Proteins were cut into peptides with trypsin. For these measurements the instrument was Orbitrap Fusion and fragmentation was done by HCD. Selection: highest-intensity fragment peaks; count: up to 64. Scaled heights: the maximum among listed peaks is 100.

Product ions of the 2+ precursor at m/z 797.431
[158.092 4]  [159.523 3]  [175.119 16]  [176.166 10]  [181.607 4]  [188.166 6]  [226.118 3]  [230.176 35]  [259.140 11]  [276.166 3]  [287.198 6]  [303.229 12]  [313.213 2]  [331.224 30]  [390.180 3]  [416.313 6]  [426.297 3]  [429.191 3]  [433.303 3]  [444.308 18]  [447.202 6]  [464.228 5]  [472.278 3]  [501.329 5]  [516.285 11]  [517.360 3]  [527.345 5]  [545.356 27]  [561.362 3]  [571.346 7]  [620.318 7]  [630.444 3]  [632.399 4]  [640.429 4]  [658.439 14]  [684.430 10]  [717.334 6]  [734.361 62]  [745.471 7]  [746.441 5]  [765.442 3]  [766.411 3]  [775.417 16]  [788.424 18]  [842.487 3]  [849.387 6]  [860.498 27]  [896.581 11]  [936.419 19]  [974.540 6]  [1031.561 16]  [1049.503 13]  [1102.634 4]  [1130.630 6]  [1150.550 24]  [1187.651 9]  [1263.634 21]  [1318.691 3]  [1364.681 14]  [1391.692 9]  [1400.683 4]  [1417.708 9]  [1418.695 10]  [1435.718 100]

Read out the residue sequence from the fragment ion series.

Precursor at m/z 797.431 and 2+, hence neutral mass 1592.847 Da.

y series, read from the C-terminus, starting from water plus a proton (19.018):
y1 175.119: +156.101 = R
y2 276.166: +101.047 = T
y4 464.228: +188.062 = perhaps G + M, or S + T (order unknown)
y? 620.318: +156.090 = perhaps R, or G + V (order unknown)
y? 734.361: +114.043 = N
y? 849.387: +115.026 = D
y? 936.419: +87.032 = S
y? 1049.503: +113.084 = L/I
y? 1150.550: +101.047 = T
y? 1263.634: +113.084 = L/I
MH+ exceeds the last y ion by 330.22, corresponding to T with the terminal +229.16

With a proton (1.007) as the starting point, the b ladder from the N-terminus reads:
b1 331.224: +330.217 = T with the terminal +229.16
b2 444.308: +113.084 = L/I
b3 545.356: +101.048 = T
b4 658.439: +113.083 = L/I
b5 745.471: +87.032 = S
b6 860.498: +115.027 = D
b7 974.540: +114.042 = N
b8 1031.561: +57.021 = G
b9 1130.630: +99.069 = V
b10 1187.651: +57.021 = G
b11 1318.691: +131.040 = M
Whole peptide (MH+, less water) minus the last b ion: 257.15 = perhaps R + T (order unknown)

Matched to (tmt)-TLTISDNGVGMTR, 1592.839 Da calc. The mass differences alone cannot distinguish L from I.

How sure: 0.99
Interpreted peaks:
y1-NH3 158.092
y1 175.119
y2-NH3 259.140
y2 276.166
a1 303.229
b1 331.224
y3-NH3 390.180
a2 416.313
b2-H2O 426.297
b2 444.308
y4-NH3 447.202
y4 464.228
a3 517.360
b3-H2O 527.345
b3 545.356
y6 620.318
a4 630.444
b4-H2O 640.429
b4 658.439
y7-NH3 717.334
y7 734.361
b5 745.471
precursor-H2O++ 788.424
b6-H2O 842.487
y8 849.387
b6 860.498
y9 936.419
b7 974.540
b8 1031.561
y10 1049.503
a9 1102.634
b9 1130.630
y11 1150.550
b10 1187.651
y12 1263.634
b11 1318.691
Probably mixed in: (tmt)-QNVLLVPQEGVTHNAQGK(tmt) (3+), giving b3 571.346, y4 632.399, b4 684.430, y5 746.441, b6 896.581